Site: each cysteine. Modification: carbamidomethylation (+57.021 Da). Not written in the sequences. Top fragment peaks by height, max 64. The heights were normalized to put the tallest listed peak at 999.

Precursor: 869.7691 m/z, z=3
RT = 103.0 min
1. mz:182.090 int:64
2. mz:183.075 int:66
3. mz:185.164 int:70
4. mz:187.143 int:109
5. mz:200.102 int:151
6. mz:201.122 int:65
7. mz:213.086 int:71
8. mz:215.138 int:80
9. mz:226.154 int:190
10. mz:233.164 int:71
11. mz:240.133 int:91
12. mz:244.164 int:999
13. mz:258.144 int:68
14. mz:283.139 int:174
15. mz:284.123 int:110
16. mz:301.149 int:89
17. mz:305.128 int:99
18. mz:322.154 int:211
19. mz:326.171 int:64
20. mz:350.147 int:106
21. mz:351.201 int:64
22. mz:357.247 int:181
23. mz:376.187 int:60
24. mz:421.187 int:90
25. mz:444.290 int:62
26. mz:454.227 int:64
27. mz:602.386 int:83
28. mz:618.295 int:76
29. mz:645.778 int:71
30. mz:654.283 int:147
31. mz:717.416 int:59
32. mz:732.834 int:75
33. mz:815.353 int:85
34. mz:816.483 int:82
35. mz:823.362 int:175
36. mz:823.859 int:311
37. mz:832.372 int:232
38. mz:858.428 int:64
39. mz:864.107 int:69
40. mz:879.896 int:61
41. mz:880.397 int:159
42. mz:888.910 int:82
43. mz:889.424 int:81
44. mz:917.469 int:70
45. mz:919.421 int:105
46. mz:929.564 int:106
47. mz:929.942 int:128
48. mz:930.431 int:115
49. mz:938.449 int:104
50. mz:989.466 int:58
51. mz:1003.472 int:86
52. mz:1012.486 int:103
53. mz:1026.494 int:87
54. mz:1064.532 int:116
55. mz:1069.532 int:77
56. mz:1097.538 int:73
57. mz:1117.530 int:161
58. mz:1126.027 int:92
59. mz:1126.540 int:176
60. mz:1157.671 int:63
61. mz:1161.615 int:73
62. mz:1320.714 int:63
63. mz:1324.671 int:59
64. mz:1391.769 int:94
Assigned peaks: 244.16 [y2 +PK], 357.25 [y3 +L], 1012.49 [y18²⁺], 1097.54 [y20²⁺ +GI], 200.10 [b2 +QA], 301.15 [b3 +T], 654.28 [b12²⁺], 832.37 [b16²⁺], 888.91 [b17²⁺ +I], 938.45 [b18²⁺ +V], 1126.03 [b21²⁺ +FLD], 226.15 [y2-H2O], 182.09 [b2-H2O], 183.08 [b2-NH3], 283.14 [b3-H2O], 284.12 [b3-NH3], 454.23 [b5-NH3], 645.78 [b12-NH3²⁺], 823.36 [b16-H2O²⁺], 823.86 [b16-NH3²⁺], 879.90 [b17-H2O²⁺], 880.40 [b17-NH3²⁺], 1003.47 [b19-NH3²⁺], 1117.53 [b21-NH3²⁺], 187.14 [int TI-CO], 201.12 [int IS], 215.14 [int TI], 240.13 [int GIS-H2O], 258.14 [int GIS], 326.17 [int DLP], 376.19 [int FLD]
Top candidate: QATIGISHFAQDALGDIVFLDLPK with a calcium ion in place of two protons (+37.947 Da) (unlocalised)
Conf.: 40%
Other possibilities: none of these (prob. 60%)
Measured neutral mass: 2606.285 Da

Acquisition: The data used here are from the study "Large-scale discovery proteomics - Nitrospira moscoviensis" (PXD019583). The sample under study is from Nitrospira moscoviensis. The sample: run type: fraction series; strain: M-1; genome: NZ_CP011801.1; material: cells; medium: NOB mineral salts medium with nitrite; setting: membrane bioreactor, steady state; extract: soluble protein fraction, high pH reversed-phase fractionated; fraction: high pH fraction 6. Enzyme used for proteolysis: trypsin. Instrument | Q Exactive.